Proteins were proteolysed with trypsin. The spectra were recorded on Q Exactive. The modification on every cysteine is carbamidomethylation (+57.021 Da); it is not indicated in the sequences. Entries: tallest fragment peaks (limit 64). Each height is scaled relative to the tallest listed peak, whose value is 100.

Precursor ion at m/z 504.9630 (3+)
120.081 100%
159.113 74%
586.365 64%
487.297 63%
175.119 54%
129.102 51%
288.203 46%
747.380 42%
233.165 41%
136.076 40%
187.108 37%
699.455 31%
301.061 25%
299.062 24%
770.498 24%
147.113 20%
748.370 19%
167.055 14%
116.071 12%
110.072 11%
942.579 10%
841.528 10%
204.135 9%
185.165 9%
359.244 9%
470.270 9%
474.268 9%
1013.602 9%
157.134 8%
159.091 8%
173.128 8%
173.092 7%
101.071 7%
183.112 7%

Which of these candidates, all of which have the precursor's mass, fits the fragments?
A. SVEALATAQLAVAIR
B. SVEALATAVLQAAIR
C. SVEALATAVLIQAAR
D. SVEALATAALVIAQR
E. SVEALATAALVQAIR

E - SVEALATAALVQAIR.

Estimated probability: 0.99
Marked peaks:
159.113 a2
586.365 y5
487.297 y4
175.119 y1
288.203 y2
187.108 b2
699.455 y6
770.498 y7
942.579 y9
841.528 y8
359.244 y3
470.270 y4-NH3
1013.602 y10
173.092 internal-AT
101.071 immonium Q